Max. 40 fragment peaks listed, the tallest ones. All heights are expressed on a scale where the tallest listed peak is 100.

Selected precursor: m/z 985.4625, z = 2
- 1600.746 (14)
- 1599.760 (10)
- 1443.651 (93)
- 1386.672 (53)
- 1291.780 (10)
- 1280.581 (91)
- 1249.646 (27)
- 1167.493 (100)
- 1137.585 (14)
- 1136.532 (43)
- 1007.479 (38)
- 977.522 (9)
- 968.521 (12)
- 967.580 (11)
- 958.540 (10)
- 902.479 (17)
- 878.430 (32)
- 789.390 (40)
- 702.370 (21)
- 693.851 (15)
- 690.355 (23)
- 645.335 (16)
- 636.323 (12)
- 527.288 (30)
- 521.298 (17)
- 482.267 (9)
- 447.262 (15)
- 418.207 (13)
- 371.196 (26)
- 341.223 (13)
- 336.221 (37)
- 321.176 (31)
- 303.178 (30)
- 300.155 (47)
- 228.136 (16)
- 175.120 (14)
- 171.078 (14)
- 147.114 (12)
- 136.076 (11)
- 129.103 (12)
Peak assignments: y10 = 1167.49, y12 = 1443.65, y11 = 1280.58, b3 = 300.16, y9 = 1007.48, y8 = 878.43, y3 = 321.18, b5 = 527.29, b4 = 371.20, b6 = 690.36, y5 = 521.30, internal AK[Formyl] = 228.14, internal LAK[Formyl] = 341.22, y1 = 147.11, y1-H2O = 129.10, y6 = 636.32, imm. Y = 136.08, y13 = 1599.76
Interpretation: ADLAK[Formyl]YIC[Carbamidomethyl]ENQDSISSK 90%
Formula: C82H132N22O32S
Error: +0.3 ppm
Share of listed intensity explained: 58%
Protein: Albumin (ALB, P02768)

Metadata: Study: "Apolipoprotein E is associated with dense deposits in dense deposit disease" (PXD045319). The sample originates from Homo sapiens. Peptides were produced with trypsin as the protease.